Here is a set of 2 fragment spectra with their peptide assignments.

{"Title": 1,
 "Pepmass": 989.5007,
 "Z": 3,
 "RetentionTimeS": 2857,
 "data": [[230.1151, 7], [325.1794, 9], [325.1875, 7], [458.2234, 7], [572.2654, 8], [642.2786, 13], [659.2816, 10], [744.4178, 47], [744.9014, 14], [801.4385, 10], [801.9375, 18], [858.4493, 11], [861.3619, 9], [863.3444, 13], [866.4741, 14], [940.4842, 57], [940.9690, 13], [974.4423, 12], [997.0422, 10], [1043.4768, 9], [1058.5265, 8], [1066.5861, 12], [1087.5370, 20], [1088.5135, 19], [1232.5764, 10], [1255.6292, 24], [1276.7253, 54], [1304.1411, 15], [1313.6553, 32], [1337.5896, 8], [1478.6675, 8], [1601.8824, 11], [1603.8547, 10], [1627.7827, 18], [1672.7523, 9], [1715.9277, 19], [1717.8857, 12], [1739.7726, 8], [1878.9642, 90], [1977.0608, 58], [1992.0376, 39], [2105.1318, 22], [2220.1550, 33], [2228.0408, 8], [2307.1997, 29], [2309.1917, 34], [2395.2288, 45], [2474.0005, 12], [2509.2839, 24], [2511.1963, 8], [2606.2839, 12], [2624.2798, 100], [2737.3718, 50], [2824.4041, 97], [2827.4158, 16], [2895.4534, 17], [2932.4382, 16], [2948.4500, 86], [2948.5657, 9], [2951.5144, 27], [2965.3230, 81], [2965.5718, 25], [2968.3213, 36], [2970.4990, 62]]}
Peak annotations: y8 at 866.4741; y10 +SL at 1066.5861; y12 +PI at 1276.7253; y14^2 +PN at 744.4178; y15 +N at 1601.8824; y15^2 at 801.4385; y16 +N at 1715.9277; y16^2 at 858.4493; y17 +Y at 1878.9642; y18 +I at 1992.0376; y19 +L at 2105.1318; y20 +D at 2220.1550; y21 +S at 2307.1997; b3 +AAS at 230.1151; b5 +ID at 458.2234; b6 +N at 572.2654; b9 +SSD at 861.3619; b10 +L at 974.4423; b11 +I at 1087.5370; b14 +YNN at 1478.6675; y24-NH3 at 2606.2839; b4-H2O at 325.1875; b7-NH3 at 642.2786; b12-H2O at 1232.5764; b16-NH3 at 1672.7523; y15^2+i at 801.9375
Proposed peptides: {"AASIDNSSDLIYNNPNPISLNFTAASKK selected as M+1": "90%"}
Calculated mass: 2964.4829 Da
Source protein: Uncharacterized protein (D1632_11755, A0A3M7L6F0)
Species: Chryseobacterium nematophagum
Precursor neutral mass: 2965.480 Da (M+1 peak)

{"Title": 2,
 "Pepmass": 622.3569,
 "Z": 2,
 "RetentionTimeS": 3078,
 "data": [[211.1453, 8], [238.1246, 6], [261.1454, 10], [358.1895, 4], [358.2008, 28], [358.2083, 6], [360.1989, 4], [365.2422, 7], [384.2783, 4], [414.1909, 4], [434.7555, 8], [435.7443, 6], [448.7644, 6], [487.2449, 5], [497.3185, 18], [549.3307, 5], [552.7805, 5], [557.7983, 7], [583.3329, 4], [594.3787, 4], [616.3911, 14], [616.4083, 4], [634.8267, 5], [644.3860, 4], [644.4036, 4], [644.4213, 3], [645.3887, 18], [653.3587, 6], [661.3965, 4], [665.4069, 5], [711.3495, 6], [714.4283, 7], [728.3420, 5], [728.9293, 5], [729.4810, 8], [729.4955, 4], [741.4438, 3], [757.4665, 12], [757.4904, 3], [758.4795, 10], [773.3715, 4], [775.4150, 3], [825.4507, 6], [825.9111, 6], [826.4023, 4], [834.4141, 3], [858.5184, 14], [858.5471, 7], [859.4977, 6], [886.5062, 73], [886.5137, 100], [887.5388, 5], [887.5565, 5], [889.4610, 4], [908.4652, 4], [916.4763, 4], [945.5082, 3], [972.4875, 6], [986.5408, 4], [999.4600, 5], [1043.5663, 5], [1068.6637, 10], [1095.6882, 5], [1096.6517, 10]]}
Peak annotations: y2 +IE at 261.1454; y3 +P at 358.2008; y4 +Q[Deamidated] at 487.2449; b4 at 497.3185; b5 +F at 644.3860; b6 +L at 757.4665; b7 +Q[Deamidated] at 886.5137; b9 +PI at 1096.6517; b7-H2O^2 at 434.7555; a5 at 616.3911; a6 at 729.4810; a7 at 858.5184
Proposed peptides: {"RILNFLQ[Deamidated]PIE": "99%"}
Calculated mass: 1242.6972 Da
Source protein: Uncharacterized protein (D1632_11755, A0A3M7L6F0)
Species: Chryseobacterium nematophagum
Precursor neutral mass: 1242.699 Da

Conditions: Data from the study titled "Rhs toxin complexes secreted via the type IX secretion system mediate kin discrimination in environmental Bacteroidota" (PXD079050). The material is from Chryseobacterium nematophagum. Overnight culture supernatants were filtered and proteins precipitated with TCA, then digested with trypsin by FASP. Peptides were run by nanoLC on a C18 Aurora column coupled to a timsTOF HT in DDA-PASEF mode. Proteolysis was carried out with trypsin. Acquired on timsTOF HT.